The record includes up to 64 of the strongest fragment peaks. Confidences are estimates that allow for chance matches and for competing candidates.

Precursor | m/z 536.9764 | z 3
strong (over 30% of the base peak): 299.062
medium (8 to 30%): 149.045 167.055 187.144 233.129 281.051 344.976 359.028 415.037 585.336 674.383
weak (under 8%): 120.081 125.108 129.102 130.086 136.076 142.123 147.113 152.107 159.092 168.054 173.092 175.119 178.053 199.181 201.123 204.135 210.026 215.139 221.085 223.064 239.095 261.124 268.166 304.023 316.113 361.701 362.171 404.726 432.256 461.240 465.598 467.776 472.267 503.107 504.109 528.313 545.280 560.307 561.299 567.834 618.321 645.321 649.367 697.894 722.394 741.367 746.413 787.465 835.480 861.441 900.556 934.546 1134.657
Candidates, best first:
* LTPYTVVLHGPAGVGK: very strong
Molecular formula: C75H121N19O20; Error: +2.4 ppm; Backbone bonds with an ion: 11 of 15; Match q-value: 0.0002; Protein: NACHT, LRR and PYD domains-containing protein 7 (NLRP7, Q8WX94); Protein positions: 169-184; Neutral mass: 1607.907 Da
Fragment annotation: 129.10 = y1-H2O, 130.09 = y1-NH3, 136.08 = Y immonium, 147.11 = y1, 152.11 = y3(2+), 187.14 = a2, 204.14 = y2, 215.14 = b2, 361.70 = y8(2+), 465.60 = y14(3+), 467.78 = y10(2+), 528.31 = y6, 567.83 = y12(2+), 585.34 = y7, 649.37 = y13(2+), 697.89 = y14(2+), 722.39 = y8, 835.48 = y9, 934.55 = y10, 1134.66 = y12

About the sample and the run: The material is from Homo sapiens. The digesting enzyme was trypsin. Instrument: Q Exactive HF, HCD.